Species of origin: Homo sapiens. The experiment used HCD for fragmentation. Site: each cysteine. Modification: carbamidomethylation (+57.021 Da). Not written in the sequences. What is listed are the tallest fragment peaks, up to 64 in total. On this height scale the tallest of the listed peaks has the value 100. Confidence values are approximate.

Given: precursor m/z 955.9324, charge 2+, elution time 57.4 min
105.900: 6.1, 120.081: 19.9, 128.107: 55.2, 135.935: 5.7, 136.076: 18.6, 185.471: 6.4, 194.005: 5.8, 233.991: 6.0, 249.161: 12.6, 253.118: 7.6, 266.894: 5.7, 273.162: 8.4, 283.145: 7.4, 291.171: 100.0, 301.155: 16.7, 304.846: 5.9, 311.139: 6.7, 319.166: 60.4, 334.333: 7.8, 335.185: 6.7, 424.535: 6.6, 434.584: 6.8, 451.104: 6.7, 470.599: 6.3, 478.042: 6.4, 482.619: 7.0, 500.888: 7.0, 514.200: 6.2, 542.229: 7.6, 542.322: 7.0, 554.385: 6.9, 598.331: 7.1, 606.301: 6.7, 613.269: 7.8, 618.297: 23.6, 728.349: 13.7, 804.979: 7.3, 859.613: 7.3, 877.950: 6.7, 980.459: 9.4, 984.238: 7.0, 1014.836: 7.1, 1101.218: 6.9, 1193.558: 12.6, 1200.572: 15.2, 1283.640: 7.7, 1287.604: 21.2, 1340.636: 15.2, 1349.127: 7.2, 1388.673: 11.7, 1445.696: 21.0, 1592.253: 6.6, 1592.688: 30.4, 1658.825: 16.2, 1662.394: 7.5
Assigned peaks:
* 120.08 = F immonium
* 128.11 = a(1)
* 136.08 = Y immonium
* 253.12 = y(2)
* 283.15 = int. YF-28
* 291.17 = a(2)
* 301.16 = b(2)-18
* 311.14 = int. YF
* 319.17 = b(2)
* 606.30 = b(5)-18
* 618.30 = y(5)
* 728.35 = y(6)-18
* 980.46 = y(8)
* 1592.69 = y(14)
Rank 1: [Acetyl]-LYFGTSGYFSQHDLFS (probable)
Precursor mass error: -1.1 ppm
Intensity explained: 52%
Organism: Homo sapiens
Observed mass: 1909.850 Da
Stretches of unproven order: L1-Y2, F3-Y8, F9-Q11, H12-L14, F15-S16